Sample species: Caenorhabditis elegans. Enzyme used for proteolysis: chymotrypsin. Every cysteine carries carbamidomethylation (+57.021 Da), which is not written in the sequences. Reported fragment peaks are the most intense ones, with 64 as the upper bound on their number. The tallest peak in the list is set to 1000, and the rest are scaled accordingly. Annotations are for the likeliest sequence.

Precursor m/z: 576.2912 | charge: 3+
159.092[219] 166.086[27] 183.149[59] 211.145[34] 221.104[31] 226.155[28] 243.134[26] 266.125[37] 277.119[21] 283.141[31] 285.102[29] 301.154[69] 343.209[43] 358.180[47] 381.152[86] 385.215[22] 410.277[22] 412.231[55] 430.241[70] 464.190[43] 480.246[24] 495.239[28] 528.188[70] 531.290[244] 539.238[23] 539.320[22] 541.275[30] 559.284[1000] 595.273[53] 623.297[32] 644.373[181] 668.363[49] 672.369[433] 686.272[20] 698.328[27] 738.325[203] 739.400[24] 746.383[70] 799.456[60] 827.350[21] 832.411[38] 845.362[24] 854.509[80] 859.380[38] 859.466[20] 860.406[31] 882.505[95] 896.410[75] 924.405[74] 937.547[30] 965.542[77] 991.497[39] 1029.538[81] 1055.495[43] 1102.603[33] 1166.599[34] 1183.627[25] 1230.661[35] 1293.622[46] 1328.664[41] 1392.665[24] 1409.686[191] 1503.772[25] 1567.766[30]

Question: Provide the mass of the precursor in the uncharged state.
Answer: 1725.852 Da; that is (m/z − 1.00728) times 3.

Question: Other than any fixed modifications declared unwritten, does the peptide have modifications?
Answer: Yes; oxidation on M9.

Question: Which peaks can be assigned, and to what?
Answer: 698.33 y5, 845.36 y6 +M(ox), 1055.50 y8 +PI, 343.21 b3 +RSV, 430.24 b4 +S, 559.28 b5 +E, 672.37 b6 +L, 385.22 b7 2+ +P, 882.51 b8 +I, 1029.54 b9 +M(ox), 1166.60 b10 +H, 1409.69 b12 +QD, 827.35 y6-H2O, 991.50 y8-CH4SO, 412.23 b4-H2O, 541.28 b5-H2O, 965.54 b9-CH4SO, 1102.60 b10-CH4SO, 1230.66 b11-CH4SO, 1392.67 b12-NH3, 531.29 a5, 644.37 a6, 854.51 a8, 183.15 internal LP-CO, 211.15 internal LP, 243.13 internal EL, 266.13 internal HQ, 285.10 internal M(ox)H, 358.18 internal PIM(ox), 381.15 internal HQD, 495.24 internal PIM(ox)H, 528.19 internal M(ox)HQD, 623.30 internal PIM(ox)HQ, 738.33 internal PIM(ox)HQD, 159.09 W immonium

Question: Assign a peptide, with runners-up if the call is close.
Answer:
* RSVSELPIM(ox)HQDWL - confident, 99%

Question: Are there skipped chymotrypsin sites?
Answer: The number of missed sites is 1: after W13.

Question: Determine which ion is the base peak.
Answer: Ion b5 is the peak at m/z 559.284: the first 5 residues (RSVSE), charge 1+.

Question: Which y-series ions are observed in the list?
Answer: y5, y6 and y8.